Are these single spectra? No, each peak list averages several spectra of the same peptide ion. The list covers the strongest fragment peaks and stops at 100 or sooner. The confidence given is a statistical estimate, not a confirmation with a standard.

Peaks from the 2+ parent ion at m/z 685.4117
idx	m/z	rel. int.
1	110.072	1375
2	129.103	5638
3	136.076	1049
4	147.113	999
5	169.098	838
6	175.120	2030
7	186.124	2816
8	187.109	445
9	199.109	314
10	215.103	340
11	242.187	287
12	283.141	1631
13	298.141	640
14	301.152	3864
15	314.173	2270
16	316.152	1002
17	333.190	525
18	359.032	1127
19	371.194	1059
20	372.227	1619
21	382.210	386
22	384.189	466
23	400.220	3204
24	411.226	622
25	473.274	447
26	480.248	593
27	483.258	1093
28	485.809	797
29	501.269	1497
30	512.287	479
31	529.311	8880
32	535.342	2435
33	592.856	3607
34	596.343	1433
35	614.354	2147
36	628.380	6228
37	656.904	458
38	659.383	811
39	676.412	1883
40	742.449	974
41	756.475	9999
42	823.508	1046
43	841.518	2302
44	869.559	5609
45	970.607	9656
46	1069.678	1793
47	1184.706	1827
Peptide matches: {"GKDVTIKVPVGTR": 0.99}
Chemical formula: C60H108N18O18; Theoretical neutral mass: 1368.8089 Da; Species: Escherichia coli; Residues the ladder does not order: P9-V10, G11-T12
Fragment matches:
  175.12 y1
  333.19 y3
  529.31 y5
  628.38 y6
  756.48 y7
  869.56 y8
  970.61 y9
  485.81 y9(2+)
  1069.68 y10
  535.34 y10(2+)
  1184.71 y11
  592.86 y11(2+)
  656.90 y12(2+)
  186.12 b2
  301.15 b3
  400.22 b4
  501.27 b5
  614.35 b6
  742.45 b7
  841.52 b8
  512.29 y5-NH3
  169.10 b2-NH3
  283.14 b3-H2O
  382.21 b4-H2O
  483.26 b5-H2O
  596.34 b6-H2O
  823.51 b8-H2O
  372.23 a4
  473.27 a5
  676.41 parent-H2O(2+)
  187.11 internal DV-CO
  215.10 internal DV
  242.19 internal IK
  298.14 internal DVT-H2O
  316.15 internal DVT

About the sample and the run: The biological material was derived from Escherichia coli. Fragmentation type: HCD.